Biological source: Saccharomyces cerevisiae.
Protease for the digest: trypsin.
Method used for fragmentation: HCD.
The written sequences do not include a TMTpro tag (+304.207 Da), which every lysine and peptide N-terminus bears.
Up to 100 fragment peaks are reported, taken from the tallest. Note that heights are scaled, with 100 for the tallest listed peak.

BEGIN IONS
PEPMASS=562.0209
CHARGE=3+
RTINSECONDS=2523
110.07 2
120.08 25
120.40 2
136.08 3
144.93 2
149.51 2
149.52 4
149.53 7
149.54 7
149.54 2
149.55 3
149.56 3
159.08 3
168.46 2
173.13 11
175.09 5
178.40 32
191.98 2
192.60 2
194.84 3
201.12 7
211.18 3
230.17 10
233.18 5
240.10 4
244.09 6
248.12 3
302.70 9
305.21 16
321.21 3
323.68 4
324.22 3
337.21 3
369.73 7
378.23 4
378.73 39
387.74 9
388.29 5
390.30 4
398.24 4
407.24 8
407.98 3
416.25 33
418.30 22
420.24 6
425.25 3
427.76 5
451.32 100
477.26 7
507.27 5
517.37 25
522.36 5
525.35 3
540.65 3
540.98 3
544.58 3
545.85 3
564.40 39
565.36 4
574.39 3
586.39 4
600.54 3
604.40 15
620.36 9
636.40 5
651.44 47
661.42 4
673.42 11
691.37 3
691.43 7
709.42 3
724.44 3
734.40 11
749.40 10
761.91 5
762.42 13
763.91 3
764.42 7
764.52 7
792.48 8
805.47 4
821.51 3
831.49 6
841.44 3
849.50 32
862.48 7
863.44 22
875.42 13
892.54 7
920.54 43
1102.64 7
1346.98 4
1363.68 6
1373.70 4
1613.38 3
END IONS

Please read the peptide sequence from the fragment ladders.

The precursor's neutral mass is 1683.041 Da, given m/z 562.0209 and charge 3+.

y series, reading in from the C-terminus, initial value water plus a proton (19.018):
y1 451.32: +432.30 = K(+304.21)
y2 564.40: +113.08 = L/I
y3 651.44: +87.04 = S
y4 764.52: +113.08 = L/I
Remaining mass between the last y ion and MH+: 919.53 = a stretch of undetermined residues

Reading the b ions from the N-terminus, with a proton (1.007) as the start:
b1 418.30: +417.29 = L/I with the terminal +304.21
b2 517.37: +99.07 = V
b3 604.40: +87.03 = S
b4 691.43: +87.03 = S
b5 792.48: +101.05 = T
b6 849.50: +57.02 = G
b7 920.54: +71.04 = A

Peptide: IVSSTGALSLK | calculated mass: 1683.043 Da. The ladders do not distinguish L from I.

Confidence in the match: confident, 99%
Annotated peaks:
mz,ion
451.32,y1
651.44,y3
920.54,b7
564.40,y2
849.50,b6
517.37,b2
418.30,b1
305.21,tag ion
604.40,b3
673.42,b4-H2O
173.13,internal LS-CO
792.48,b5
201.12,internal LS
691.43,b4
764.52,y4
892.54,a7
1102.64,b9-H2O
831.49,b6-H2O
390.30,a1
586.39,b3-H2O
159.08,internal TG